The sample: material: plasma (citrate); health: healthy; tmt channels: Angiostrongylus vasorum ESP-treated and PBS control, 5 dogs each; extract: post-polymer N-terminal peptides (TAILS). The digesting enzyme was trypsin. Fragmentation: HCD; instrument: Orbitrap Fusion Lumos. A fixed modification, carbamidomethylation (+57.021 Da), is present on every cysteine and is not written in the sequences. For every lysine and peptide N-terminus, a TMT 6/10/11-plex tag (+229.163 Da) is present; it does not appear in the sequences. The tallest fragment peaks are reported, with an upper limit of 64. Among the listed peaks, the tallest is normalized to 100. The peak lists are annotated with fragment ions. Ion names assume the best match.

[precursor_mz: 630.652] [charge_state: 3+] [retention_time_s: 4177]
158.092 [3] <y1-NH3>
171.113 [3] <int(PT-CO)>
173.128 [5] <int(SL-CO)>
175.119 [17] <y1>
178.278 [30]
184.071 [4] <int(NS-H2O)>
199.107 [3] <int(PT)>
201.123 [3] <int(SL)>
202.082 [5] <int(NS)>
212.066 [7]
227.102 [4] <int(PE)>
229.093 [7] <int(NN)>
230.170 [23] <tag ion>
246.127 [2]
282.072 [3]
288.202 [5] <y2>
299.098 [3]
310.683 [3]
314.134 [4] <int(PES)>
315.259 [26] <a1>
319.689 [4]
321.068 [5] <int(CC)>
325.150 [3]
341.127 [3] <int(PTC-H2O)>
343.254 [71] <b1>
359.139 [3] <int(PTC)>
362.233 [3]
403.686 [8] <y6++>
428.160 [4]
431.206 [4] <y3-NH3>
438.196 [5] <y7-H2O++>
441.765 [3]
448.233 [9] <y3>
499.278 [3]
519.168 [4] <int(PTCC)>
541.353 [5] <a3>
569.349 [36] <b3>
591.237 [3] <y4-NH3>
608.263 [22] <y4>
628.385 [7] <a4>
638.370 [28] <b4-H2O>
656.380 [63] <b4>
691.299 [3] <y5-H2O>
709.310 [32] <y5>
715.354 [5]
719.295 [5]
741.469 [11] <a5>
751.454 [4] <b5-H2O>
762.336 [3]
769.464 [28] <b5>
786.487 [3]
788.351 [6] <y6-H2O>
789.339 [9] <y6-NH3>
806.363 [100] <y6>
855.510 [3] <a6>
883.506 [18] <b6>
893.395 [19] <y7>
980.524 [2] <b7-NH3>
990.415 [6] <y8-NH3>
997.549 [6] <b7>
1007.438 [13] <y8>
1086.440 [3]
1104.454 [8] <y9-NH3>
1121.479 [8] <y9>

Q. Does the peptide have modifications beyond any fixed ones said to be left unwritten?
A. No modifications to list.

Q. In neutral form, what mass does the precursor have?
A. 1888.934 Da, the result of (m/z minus 1.00728) times 3.

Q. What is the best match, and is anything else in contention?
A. IPESLNNSPTCCLR - 99%

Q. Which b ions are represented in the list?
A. b1, b3, b4, b5, b6 and b7.

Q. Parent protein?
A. C-C motif chemokine (CCL16, A0A8I3N166, Canis lupus), residues 54 to 67 (not unique: other genes encoding it, 1).